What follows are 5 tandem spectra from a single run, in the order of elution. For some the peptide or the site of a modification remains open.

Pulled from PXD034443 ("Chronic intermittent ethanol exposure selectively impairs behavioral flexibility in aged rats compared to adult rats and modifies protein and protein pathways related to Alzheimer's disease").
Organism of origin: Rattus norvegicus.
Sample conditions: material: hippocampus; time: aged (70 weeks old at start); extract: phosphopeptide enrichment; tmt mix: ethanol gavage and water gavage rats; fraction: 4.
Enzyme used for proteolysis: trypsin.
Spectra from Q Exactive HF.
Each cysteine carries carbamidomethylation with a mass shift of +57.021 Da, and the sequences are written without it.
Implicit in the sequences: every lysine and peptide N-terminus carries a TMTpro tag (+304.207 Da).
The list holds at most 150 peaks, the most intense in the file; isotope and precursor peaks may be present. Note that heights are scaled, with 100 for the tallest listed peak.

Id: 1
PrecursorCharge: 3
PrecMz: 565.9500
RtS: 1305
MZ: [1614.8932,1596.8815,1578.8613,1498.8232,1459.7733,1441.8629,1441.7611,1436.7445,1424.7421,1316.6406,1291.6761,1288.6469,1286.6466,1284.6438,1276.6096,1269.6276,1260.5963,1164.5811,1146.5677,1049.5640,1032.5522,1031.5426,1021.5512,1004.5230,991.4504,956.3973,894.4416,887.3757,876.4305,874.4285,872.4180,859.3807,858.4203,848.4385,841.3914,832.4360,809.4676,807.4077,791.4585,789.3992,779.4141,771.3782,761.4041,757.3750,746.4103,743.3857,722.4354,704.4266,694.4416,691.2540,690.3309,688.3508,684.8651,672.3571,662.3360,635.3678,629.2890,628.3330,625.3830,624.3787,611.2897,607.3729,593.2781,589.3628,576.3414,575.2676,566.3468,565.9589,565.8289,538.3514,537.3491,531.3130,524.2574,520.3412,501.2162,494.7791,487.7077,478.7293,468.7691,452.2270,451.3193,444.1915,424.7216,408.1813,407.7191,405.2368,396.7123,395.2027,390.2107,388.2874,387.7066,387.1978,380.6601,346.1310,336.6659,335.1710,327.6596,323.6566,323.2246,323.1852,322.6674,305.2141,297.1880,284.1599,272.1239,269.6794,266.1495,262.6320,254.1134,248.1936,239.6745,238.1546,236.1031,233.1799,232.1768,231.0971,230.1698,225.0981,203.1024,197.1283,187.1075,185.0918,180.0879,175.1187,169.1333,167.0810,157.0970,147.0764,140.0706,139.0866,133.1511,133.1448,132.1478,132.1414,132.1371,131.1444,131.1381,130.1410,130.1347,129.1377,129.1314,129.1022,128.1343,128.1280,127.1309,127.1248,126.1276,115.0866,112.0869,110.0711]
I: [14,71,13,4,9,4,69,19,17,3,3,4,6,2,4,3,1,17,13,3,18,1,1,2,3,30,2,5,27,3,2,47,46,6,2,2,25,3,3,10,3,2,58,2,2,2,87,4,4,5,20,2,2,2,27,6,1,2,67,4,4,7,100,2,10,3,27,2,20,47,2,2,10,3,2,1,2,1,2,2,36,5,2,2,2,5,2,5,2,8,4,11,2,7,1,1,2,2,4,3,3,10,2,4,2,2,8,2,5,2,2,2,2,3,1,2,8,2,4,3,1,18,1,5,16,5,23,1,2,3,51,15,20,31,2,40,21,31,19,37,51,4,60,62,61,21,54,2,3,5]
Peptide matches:
  ATT[Phospho]DNSPSSK [low]
  AT[Phospho]TDNSPSSK [low]
Organism: Rattus norvegicus
Peaks accounted for (first sequence):
451.3193,y1
538.3514,y2
269.6794,y2++
625.3830,y3
722.4354,y4
809.4676,y5
405.2368,y5++
887.3757,b5
520.3412,y2-H2O
607.3729,y3-H2O
704.4266,y4-H2O
791.4585,y5-H2O
789.3992,b5-H3PO4
876.4305,b6-H3PO4
956.3973,b6-H2O
254.1134,internal SPS-H2O
272.1239,internal SPS
305.2141,intact tag
126.1276,reporter ion
127.1248,reporter ion
127.1309,reporter ion
128.1280,reporter ion
128.1343,reporter ion
129.1314,reporter ion
129.1377,reporter ion
130.1347,reporter ion
130.1410,reporter ion
131.1381,reporter ion
131.1444,reporter ion
132.1371,reporter ion
132.1414,reporter ion
132.1478,reporter ion
133.1448,reporter ion
133.1511,reporter ion

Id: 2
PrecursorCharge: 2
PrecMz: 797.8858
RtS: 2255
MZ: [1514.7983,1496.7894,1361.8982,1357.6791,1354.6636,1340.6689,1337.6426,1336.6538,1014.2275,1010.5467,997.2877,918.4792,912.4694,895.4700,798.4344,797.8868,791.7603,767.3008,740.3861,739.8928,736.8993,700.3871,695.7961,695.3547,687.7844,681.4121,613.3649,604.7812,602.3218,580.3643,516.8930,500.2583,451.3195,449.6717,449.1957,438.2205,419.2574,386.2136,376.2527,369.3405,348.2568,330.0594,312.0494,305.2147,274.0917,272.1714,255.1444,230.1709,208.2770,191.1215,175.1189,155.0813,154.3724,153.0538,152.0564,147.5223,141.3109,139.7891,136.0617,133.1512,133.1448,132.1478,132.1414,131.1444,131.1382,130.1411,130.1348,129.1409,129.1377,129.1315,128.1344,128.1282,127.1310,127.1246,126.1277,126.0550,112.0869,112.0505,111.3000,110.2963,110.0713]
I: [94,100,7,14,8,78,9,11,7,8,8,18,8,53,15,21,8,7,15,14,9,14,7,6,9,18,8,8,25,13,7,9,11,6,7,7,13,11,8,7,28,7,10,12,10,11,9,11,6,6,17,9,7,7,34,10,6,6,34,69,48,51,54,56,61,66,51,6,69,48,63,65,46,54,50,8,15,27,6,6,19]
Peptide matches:
  NGGS[Phospho]PALNNNPR [high]
Bond coverage: 6 of 11
Peaks accounted for:
175.1189,y1
272.1714,y2
386.2136,y3
500.2583,y4
895.4700,y8
419.2574,b1
255.1444,y2-NH3
602.3218,b4-H3PO4
797.8868,prec++
112.0869,imm(R-NH3)
305.2147,intact tag
126.1277,reporter ion
127.1246,reporter ion
127.1310,reporter ion
128.1282,reporter ion
128.1344,reporter ion
129.1315,reporter ion
129.1377,reporter ion
129.1409,reporter ion
130.1348,reporter ion
130.1411,reporter ion
131.1382,reporter ion
131.1444,reporter ion
132.1414,reporter ion
132.1478,reporter ion
133.1448,reporter ion
133.1512,reporter ion

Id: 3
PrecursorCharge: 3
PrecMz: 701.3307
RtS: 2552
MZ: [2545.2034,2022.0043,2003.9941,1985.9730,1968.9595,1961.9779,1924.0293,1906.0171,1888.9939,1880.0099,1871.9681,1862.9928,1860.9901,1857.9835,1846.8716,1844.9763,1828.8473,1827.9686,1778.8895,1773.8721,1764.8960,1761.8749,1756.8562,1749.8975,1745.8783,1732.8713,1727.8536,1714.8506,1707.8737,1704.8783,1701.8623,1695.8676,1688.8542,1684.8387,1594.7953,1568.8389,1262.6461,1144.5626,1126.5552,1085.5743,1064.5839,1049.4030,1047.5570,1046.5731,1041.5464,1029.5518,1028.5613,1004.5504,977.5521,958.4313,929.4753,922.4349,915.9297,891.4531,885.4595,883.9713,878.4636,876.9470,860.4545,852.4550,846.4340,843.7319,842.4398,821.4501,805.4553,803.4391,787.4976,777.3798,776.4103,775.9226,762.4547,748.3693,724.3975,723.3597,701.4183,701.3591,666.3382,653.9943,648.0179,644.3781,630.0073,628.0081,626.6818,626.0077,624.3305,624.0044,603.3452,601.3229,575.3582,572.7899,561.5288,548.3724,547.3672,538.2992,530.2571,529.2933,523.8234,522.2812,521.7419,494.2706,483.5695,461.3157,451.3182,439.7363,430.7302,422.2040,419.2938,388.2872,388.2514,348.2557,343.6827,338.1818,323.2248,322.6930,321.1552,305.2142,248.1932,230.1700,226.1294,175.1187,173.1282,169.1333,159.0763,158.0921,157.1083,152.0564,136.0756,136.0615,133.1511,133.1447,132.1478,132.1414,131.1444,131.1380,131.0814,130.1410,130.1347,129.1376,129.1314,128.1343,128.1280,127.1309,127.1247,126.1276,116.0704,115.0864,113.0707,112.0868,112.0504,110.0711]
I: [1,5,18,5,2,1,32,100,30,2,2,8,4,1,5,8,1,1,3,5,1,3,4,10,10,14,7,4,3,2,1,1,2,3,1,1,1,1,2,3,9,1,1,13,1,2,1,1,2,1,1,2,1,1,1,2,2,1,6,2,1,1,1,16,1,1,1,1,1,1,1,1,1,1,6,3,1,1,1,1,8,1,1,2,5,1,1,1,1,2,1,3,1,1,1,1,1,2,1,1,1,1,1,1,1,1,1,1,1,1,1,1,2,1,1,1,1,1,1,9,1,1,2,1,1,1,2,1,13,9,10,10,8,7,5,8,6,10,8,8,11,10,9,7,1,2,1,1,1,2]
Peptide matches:
  RNS[Phospho]TDS[Phospho]RPVSVTYR [fairly high]
Bond coverage: 10 of 13
Peaks accounted for:
175.1187,y1
338.1818,y2
538.2992,y4
724.3975,y6
821.4501,y7
977.5521,y8
1144.5626,y9
572.7899,y9++
461.3157,b1
575.3582,b2
422.2040,b4++
958.4313,b5
157.1083,y1-H2O
158.0921,y1-NH3
321.1552,y2-NH3
803.4391,y7-H2O
1046.5731,y9-H3PO4
1126.5552,y9-H2O
1262.6461,y11-H3PO4
644.3781,b3-H3PO4
322.6930,b3-H3PO4++
860.4545,b5-H3PO4
430.7302,b5-H3PO4++
547.3672,a2
112.0868,imm(R-NH3)
136.0756,imm(Y)
305.2142,intact tag
126.1276,reporter ion
127.1247,reporter ion
127.1309,reporter ion
128.1280,reporter ion
128.1343,reporter ion
129.1314,reporter ion
129.1376,reporter ion
130.1347,reporter ion
130.1410,reporter ion
131.1380,reporter ion
131.1444,reporter ion
132.1414,reporter ion
132.1478,reporter ion
133.1447,reporter ion
133.1511,reporter ion

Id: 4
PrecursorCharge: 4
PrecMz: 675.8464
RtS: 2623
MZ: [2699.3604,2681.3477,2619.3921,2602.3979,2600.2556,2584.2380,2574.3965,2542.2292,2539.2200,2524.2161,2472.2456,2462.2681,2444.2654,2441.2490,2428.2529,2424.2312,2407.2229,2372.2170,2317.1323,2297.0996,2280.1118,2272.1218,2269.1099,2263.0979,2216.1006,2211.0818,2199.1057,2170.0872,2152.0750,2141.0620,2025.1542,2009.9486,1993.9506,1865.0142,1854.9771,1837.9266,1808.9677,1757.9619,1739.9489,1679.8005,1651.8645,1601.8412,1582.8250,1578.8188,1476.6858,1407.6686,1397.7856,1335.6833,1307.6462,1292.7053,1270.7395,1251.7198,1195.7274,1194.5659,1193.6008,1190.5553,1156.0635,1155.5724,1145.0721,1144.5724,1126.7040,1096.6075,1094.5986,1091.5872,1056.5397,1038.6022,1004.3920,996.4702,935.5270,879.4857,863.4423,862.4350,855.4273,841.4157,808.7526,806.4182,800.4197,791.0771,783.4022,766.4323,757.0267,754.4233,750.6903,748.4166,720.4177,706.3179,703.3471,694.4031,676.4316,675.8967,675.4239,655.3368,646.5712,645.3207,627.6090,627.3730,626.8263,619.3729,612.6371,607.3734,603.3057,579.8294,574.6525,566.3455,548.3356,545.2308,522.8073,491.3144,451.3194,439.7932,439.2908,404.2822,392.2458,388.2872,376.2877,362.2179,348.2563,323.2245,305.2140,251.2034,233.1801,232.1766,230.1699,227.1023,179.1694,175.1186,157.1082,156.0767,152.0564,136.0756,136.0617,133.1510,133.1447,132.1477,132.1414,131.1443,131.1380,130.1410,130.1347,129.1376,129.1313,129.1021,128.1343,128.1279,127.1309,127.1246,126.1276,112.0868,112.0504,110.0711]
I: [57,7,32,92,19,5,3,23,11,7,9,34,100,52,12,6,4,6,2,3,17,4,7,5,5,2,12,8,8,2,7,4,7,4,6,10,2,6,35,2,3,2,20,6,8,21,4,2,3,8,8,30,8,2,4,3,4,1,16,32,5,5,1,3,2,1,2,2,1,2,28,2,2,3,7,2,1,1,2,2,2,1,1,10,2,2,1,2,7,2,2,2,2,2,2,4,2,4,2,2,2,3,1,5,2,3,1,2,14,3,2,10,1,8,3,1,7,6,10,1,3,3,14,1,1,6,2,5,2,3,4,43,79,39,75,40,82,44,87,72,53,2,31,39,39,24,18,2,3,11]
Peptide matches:
  VSGAEDGERSDS[Phospho]KQDK [fairly high]
Bond coverage: 13 of 15
Organism: Rattus norvegicus
Peaks accounted for:
451.3194,y1
566.3455,y2
694.4031,y3
1126.7040,y4
1651.8645,y8
1837.9266,y10
2297.0996,y15
404.2822,b1
491.3144,b2
548.3356,b3
619.3729,b4
748.4166,b5
863.4423,b6
603.3057,b9++
1407.6686,b11
750.6903,b15+++
1195.7274,y5-H3PO4
1397.7856,y7-H3PO4
1739.9489,y10-H3PO4
1854.9771,y11-H3PO4
1056.5397,y14-H3PO4++
2199.1057,y15-H3PO4
1476.6858,b12-H3PO4
2152.0750,b15-H3PO4
376.2877,a1
720.4177,a5
112.0868,imm(R-NH3)
305.2140,intact tag
126.1276,reporter ion
127.1246,reporter ion
127.1309,reporter ion
128.1279,reporter ion
128.1343,reporter ion
129.1313,reporter ion
129.1376,reporter ion
130.1347,reporter ion
130.1410,reporter ion
131.1380,reporter ion
131.1443,reporter ion
132.1414,reporter ion
132.1477,reporter ion
133.1447,reporter ion
133.1510,reporter ion

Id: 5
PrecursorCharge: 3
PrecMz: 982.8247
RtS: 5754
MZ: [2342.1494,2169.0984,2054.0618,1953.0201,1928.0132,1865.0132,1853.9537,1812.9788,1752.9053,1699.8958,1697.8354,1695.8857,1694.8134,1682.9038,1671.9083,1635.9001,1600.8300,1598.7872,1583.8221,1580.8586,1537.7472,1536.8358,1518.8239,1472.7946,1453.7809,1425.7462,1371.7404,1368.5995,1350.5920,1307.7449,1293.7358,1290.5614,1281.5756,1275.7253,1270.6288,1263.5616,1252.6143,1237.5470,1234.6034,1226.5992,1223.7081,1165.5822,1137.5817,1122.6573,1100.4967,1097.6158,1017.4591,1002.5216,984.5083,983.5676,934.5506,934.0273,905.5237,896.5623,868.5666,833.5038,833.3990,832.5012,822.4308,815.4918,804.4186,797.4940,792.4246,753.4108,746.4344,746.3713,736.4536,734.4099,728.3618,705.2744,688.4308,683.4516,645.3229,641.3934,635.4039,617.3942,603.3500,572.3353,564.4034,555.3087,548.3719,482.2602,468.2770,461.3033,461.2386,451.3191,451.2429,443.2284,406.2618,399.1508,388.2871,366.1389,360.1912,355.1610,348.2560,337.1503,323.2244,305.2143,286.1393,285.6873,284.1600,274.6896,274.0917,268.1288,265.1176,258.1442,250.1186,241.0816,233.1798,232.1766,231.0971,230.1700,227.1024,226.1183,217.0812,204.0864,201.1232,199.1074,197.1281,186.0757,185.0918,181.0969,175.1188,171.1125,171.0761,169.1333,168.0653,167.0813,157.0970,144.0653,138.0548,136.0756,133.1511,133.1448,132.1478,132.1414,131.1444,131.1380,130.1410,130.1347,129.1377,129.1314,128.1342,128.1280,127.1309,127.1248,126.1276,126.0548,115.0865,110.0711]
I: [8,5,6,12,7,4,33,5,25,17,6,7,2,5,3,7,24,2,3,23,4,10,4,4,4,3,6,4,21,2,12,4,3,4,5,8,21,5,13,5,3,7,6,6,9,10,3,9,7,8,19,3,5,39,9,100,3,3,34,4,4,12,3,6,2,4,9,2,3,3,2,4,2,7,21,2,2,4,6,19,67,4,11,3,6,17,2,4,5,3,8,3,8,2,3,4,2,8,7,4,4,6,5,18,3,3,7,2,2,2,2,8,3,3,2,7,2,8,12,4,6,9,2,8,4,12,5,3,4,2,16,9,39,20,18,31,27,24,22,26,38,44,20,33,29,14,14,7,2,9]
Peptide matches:
  YSPTS[Phospho]PTYSPTSPVYTPTSPK [high]
Bond coverage: 14 of 20
Organism: Rattus norvegicus
Peaks accounted for:
451.3191,y1
548.3719,y2
274.6896,y2++
635.4039,y3
736.4536,y4
833.5038,y5
934.5506,y6
1097.6158,y7
1293.7358,y9
468.2770,b1
555.3087,b2
753.4108,b4
1017.4591,b6
1281.5756,b8
1368.5995,b9
617.3942,y3-H2O
815.4918,y5-H2O
1275.7253,y9-H2O
822.4308,b5-H3PO4
1100.4967,b7-H2O
1263.5616,b8-H2O
1270.6288,b9-H3PO4
1350.5920,b9-H2O
268.1288,internal SPT-H2O
284.1600,internal SPV
286.1393,internal SPT
360.1912,internal PVY
461.2386,internal PVYT
482.2602,internal PTSPV
645.3229,internal PTSPVY
136.0756,imm(Y)
305.2143,intact tag
126.1276,reporter ion
127.1248,reporter ion
127.1309,reporter ion
128.1280,reporter ion
128.1342,reporter ion
129.1314,reporter ion
129.1377,reporter ion
130.1347,reporter ion
130.1410,reporter ion
131.1380,reporter ion
131.1444,reporter ion
132.1414,reporter ion
132.1478,reporter ion
133.1448,reporter ion
133.1511,reporter ion